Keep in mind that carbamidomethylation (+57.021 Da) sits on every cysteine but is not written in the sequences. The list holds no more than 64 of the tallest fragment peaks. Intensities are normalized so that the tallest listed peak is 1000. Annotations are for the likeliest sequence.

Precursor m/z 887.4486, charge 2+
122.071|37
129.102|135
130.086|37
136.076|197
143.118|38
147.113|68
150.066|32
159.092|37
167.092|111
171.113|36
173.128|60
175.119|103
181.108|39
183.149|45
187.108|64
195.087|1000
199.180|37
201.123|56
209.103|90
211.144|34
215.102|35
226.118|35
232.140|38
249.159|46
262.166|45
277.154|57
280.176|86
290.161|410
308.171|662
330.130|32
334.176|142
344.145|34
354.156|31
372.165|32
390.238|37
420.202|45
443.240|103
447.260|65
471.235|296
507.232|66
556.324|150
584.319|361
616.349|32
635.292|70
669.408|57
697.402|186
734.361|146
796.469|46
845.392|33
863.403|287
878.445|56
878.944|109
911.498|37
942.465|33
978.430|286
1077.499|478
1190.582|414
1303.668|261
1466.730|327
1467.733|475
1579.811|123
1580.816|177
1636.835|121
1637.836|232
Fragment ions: 175.12 (y1 +R); 232.14 (y2 +G); 420.20 (y4 +GM); 507.23 (y5 +S); 635.29 (y6 +Q); 734.36 (y7 +V); 863.40 (y8 +E); 978.43 (y9 +D); 1077.50 (y10 +V); 1190.58 (y11 +I); 1303.67 (y12 +L); 1466.73 (y13 +Y); 1579.81 (y14 +I); 1636.84 (y15 +G); 195.09 (b2 +HG); 308.17 (b3 +I); 471.24 (b4 +Y); 584.32 (b5 +L); 697.40 (b6 +I); 796.47 (b7 +V); 911.50 (b8 +D); 845.39 (y8-H2O); 290.16 (b3-H2O); 167.09 (a2); 280.18 (a3); 443.24 (a4); 556.32 (a5); 669.41 (a6); 878.45 (precursor-H2O^2+); 878.94 (precursor-NH3^2+); 143.12 (GI-CO internal); 171.11 (GI internal); 187.11 (VD-CO internal); 215.10 (VD internal); 249.16 (IY-CO internal); 277.15 (IY internal); 334.18 (GIY internal); 344.15 (VDE internal); 390.24 (IYL internal); 447.26 (GIYL internal); 136.08 (Imm-Y); 1467.73 (y13 iso1); 1580.82 (y14 iso1); 1637.84 (y15 iso1)
Best match: HGIYLIVDEVQSGMGR, near certain, 99%
Mods: none | Chemical formula: C77H124N22O24S | Precursor error: -3.0 ppm | Explained intensity: 90% | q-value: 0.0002 | From protein: 4-aminobutyrate aminotransferase (COPRO5265_1072, B5Y9D6) | Residues: 250-265 | Taxon: Coprothermobacter proteolyticus | Order not shown by the fragments: G13-M14

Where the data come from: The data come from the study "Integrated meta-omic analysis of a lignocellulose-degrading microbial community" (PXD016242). The proteins underwent trypsin digestion. How were the spectra acquired? On Q Exactive, using HCD.